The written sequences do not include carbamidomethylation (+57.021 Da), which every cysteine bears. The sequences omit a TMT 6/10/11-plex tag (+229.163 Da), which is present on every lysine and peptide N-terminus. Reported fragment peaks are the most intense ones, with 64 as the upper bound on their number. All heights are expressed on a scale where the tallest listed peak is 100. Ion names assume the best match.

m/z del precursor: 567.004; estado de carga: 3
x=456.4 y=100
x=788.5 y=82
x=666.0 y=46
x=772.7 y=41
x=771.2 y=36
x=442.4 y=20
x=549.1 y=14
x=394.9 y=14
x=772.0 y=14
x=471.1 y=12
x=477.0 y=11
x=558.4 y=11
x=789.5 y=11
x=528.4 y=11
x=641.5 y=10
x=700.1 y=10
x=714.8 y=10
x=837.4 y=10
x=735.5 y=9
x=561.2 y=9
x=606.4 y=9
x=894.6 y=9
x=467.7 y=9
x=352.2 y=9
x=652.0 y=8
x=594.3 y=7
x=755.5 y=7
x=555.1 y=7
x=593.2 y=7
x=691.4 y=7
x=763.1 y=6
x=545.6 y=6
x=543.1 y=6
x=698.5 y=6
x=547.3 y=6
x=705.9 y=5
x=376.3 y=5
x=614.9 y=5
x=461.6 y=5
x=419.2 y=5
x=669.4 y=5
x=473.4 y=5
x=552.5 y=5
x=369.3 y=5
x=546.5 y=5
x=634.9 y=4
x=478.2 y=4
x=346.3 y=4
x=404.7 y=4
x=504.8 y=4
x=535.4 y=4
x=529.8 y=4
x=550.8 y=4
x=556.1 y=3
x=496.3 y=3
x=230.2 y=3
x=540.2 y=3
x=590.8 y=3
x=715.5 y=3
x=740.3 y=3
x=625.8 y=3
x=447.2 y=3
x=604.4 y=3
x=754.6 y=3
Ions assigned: 594.3 y5 | 691.4 y6 | 788.5 y7 | 394.9 y7^2 | 614.9 y12^2 | 700.1 y14^2 | 528.4 b4 | 641.5 b5 | 698.5 b6 | 755.5 b7 | 456.4 b8^2 | 504.8 b9^2 | 666.0 b12^2 | 714.8 b13^2 | 763.1 b14^2 | 352.2 y3-NH3 | 561.2 precursor-H2O^3 | 789.5 y7+i
Assignment: AGLGLGGRPPPQPPR
ID confidence: 99%
Other candidates: none
Calculated mass: 1697.9892 Da
Share of listed intensity explained: 50%
Cleavages seen: 12 of 14
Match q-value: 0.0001
Protein: Uncharacterized protein C1orf122 (C1orf122, Q6ZSJ8)
Protein positions: 22-36
Species: Homo sapiens
Neutral mass: 1697.990 Da
Residues the ladder does not order: G2-L3, P11-Q12

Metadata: Species sampled: Homo sapiens. Proteins were proteolysed with trypsin. Instrument: Orbitrap Fusion Lumos (fragmentation by CID). Low-resolution MS/MS; allow 0.5 m/z on fragment masses.